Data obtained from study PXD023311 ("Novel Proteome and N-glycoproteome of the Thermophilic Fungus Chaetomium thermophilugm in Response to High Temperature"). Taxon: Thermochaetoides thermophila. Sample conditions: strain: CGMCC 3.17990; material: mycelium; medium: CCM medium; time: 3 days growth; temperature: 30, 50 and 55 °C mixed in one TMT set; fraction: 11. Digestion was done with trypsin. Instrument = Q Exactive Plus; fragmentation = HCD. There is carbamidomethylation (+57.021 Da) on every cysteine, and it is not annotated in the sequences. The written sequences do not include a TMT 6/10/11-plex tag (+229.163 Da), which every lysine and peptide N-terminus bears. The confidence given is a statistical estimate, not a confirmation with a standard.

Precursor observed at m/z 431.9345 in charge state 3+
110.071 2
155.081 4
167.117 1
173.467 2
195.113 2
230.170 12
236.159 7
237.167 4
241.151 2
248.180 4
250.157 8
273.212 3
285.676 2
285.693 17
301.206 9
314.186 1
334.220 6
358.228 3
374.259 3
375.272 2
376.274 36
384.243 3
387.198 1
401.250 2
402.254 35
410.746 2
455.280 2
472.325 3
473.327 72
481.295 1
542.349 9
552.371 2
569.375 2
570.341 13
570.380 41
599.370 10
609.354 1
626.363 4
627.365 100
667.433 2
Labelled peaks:
  376.274 y1 +K
  473.327 y2 +P
  237.167 y2++
  570.380 y3 +P
  285.693 y3++
  667.433 y4 +P
  334.220 y4++
  301.206 b1 +A
  402.254 b2 +T
  570.341 b4 +PA
  627.365 b5 +G
  552.371 y3-H2O
  384.243 b2-H2O
  481.295 b3-H2O
  609.354 b5-H2O
  273.212 a1
  374.259 a2
  542.349 a4
  599.370 a5
  155.081 internal GP
  167.117 internal PP-CO
  195.113 internal PP
  230.170 intact tag
Peptide candidates: {"ATPAGPPPK": "very strong, 99%"}
Calculated mass: 1292.7858 Da | Precursor error: -3.2 ppm | Matched intensity: 89% | Bond coverage: 7 of 8 | From protein: Oxidoreductase-like protein (CTHT_0050220, G0SBG8) | Residues: 699-707 | Protein's organism: Chaetomium thermophilum | Neutral mass: 1292.782 Da | Cleavage: one end was not made by the enzyme | Order not fixed by the main ion series: P3-A4